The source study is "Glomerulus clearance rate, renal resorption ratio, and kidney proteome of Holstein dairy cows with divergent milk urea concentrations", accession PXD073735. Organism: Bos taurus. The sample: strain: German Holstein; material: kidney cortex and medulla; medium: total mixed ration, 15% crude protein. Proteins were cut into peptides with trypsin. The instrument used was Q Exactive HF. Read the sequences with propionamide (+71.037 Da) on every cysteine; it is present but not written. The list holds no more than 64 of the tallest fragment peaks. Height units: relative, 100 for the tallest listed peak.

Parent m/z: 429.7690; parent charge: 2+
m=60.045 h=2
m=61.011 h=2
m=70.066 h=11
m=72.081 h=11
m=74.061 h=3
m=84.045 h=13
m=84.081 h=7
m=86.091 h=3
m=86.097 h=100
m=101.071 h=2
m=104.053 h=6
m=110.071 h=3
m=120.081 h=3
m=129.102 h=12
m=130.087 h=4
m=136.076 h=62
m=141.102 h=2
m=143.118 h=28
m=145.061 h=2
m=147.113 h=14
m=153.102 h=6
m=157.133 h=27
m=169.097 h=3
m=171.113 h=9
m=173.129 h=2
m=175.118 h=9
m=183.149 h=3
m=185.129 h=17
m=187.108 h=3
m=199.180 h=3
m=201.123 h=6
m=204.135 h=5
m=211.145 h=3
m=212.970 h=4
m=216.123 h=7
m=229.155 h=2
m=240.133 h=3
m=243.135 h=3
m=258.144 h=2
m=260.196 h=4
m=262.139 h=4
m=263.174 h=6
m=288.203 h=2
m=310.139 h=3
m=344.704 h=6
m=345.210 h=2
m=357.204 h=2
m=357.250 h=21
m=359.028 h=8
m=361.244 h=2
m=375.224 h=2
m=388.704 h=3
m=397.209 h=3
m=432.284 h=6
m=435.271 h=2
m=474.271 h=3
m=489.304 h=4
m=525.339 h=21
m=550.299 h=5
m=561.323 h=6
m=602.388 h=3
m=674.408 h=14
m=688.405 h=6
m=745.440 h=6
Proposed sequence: LALEATIK 99%
Formula: C39H71N9O12
Monoisotopic mass: 857.5222 Da
Error: +1.4 ppm
Matched intensity: 43%
Bonds covered: 7 of 7
From protein: Solute carrier family 12 member 1 (SLC12A1, A0AAA9RWL3)
Position in protein: 839-846
Measured neutral mass: 857.523 Da
Order taken from the database: none
Peak labels: 86.097 is Imm-L/I, 157.133 is a2, 185.129 is b2, 674.408 is y6, 147.113 is y1, 84.045 is Imm-E-H2O, 129.102 is y1-H2O, 84.081 is Imm-K-NH3, 561.323 is y5, 432.284 is y4, 745.440 is y7, 260.196 is y2, 130.087 is y1-NH3, 74.061 is Imm-T, 361.244 is y3